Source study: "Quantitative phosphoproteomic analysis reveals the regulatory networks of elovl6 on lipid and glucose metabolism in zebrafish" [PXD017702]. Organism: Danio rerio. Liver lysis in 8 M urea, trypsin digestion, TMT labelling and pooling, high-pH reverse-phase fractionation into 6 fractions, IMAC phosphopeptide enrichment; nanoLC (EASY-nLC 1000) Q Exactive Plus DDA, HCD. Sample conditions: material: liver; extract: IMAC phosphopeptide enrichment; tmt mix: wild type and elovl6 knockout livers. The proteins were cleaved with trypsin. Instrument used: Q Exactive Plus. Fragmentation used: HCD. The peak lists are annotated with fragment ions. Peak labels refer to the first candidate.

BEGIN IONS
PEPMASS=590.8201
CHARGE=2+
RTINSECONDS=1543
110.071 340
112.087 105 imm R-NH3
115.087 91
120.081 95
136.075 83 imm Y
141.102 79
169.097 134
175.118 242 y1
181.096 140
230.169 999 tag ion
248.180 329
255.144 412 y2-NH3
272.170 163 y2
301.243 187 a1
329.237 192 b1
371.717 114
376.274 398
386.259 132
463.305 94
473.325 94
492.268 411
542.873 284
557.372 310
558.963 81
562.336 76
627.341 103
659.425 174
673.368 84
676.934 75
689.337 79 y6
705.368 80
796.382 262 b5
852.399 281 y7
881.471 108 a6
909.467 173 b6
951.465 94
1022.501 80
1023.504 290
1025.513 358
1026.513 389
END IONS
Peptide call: (tmt)-VYGC(cam)SLPR
How sure: 0.99
Modified residues: a TMT 6/10/11-plex tag on the N-terminus and carbamidomethylation on C4
Theoretical neutral mass: 1179.6273 Da
Intensity explained: 40%
Protein: G patch domain-containing 1 (gpatch1, G1K2G6)
Protein's organism: Danio rerio
Neutral mass: 1179.626 Da
Stretches of unproven order: G3-S5